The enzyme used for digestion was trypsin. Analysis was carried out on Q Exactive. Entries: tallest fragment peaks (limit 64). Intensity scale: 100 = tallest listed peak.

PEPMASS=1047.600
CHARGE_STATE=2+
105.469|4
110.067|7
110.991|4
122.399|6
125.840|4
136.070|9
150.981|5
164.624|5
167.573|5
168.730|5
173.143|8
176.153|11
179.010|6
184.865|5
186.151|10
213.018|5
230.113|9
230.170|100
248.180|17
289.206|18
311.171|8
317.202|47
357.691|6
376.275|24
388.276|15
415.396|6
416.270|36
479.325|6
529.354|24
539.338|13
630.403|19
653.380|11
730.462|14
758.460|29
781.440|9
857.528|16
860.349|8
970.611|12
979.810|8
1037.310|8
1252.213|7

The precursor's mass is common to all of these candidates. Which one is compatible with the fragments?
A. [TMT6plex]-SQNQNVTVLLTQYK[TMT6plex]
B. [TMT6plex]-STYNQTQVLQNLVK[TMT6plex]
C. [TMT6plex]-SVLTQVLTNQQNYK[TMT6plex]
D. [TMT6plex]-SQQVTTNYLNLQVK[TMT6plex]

C, peptide [TMT6plex]-SVLTQVLTNQQNYK[TMT6plex]. The b and y ion matches total 3 for A, 2 for B, 11 for C and 2 for D.

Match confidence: 99%
Peak annotations: 230.170 [whole tag]; 317.202 [b1]; 416.270 [b2]; 758.460 [b5]; 376.275 [y1]; 529.354 [b3]; 630.403 [b4]; 289.206 [a1]; 857.528 [b6]; 388.276 [a2]; 730.462 [a5]; 539.338 [y2]; 970.611 [b7]; 653.380 [y3]; 781.440 [y4]; 230.113 [int(TQ)]